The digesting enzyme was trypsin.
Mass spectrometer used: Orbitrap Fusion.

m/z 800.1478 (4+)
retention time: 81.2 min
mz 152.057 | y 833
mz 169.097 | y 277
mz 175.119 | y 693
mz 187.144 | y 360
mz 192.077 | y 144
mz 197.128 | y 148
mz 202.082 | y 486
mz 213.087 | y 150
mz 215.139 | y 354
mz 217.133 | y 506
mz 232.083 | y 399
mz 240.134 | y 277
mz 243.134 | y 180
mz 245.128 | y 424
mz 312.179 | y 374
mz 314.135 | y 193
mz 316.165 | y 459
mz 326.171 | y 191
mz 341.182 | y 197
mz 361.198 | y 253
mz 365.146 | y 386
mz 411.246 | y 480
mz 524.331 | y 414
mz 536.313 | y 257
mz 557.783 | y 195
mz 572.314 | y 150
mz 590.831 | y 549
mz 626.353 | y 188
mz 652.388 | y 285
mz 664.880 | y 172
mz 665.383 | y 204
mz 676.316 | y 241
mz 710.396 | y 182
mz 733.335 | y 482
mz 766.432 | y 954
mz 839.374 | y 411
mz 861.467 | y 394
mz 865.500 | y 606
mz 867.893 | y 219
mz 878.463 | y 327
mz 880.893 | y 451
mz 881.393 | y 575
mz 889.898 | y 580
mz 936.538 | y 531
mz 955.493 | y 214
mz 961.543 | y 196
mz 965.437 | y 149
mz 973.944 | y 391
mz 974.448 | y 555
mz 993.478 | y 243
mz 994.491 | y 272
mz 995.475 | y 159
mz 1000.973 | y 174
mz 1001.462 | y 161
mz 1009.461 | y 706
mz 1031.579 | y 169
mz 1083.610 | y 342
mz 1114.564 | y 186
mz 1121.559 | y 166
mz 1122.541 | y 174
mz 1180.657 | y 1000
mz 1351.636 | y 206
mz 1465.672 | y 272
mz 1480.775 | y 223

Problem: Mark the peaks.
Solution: 175.12 y1 +R | 312.18 y2 +H | 411.25 y3 +V | 524.33 y4 +I | 652.39 y5 +Q | 766.43 y6 +N | 865.50 y7 +V | 936.54 y8 +A | 1083.61 y9 +F | 1180.66 y10 +P | 590.83 y10(2+) | 626.35 y11(2+) +A | 710.40 y13(2+) +PA | 215.14 b2 +IT | 994.49 b8 | 1351.64 b11 +NQD | 676.32 b11(2+) | 1465.67 b12 +N | 733.34 b12(2+) | 839.37 b14(2+) +PD | 889.90 b15(2+) +T | 973.94 b17(2+) +PA | 1009.46 b18(2+) +A | 197.13 b2-18 | 326.17 b3-18 | 880.89 b15-18(2+) | 881.39 b15-17(2+) | 965.44 b17-17(2+) | 187.14 a2 | 169.10 internal-PA | 213.09 internal-PD | 217.13 internal-PF-28 | 240.13 internal-PAA | 243.13 internal-EL | 245.13 internal-PF | 314.14 internal-PDT | 316.17 internal-APF | 341.18 internal-TPAA | 974.45 b17(2+)+i

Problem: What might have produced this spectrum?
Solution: ITEELDRHNQDNPDTPAAPFAVNQIVHR
Estimated probability: 0.99

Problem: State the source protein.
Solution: Uncharacterized protein (SPO1964, Q5LS06, Ruegeria pomeroyi), residues 69 to 96.

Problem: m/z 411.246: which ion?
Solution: m/z 411.246 corresponds to y3, i.e. the last 3 residues (VHR), charge 1+.

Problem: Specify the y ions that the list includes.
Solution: y1, y2, y3, y4, y5, y6, y7, y8, y9, y10, y11 and y13.